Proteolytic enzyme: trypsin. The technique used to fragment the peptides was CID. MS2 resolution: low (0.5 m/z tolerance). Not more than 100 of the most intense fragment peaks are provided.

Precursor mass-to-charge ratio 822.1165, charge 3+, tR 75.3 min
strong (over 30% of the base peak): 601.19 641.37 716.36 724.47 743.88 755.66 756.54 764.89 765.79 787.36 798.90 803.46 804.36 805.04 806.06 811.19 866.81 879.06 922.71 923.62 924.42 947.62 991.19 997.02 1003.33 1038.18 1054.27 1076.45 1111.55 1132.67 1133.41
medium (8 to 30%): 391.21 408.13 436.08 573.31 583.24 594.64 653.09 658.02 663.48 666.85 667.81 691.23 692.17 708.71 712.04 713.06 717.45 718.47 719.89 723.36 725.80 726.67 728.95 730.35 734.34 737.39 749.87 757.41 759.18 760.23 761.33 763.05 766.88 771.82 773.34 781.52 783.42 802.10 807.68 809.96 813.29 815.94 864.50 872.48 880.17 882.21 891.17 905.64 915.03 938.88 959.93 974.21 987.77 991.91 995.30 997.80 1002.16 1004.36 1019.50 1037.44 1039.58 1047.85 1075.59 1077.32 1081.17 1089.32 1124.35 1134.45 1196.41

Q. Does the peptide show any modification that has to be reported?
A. No, nothing to report.

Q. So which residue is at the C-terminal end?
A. Residue: lysine (K).

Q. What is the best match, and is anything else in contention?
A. SILGLSHGFLLGHLQSLGQDFPK - confident

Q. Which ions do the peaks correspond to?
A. 391.21: y3, 666.85: b13²⁺, 691.23: y6, 692.17: y6 13C, 755.66: y21³⁺, 804.36: y7, 879.06: y16²⁺, 947.62: y17²⁺, 991.19: y18²⁺, 1019.50: y9, 1047.85: y19²⁺, 1076.45: y20²⁺, 1111.55: b21²⁺, 1132.67: y10

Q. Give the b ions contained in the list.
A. b13 and b21.

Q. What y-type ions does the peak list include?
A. y3, y6, y7, y9, y10, y16, y17, y18, y19, y20 and y21.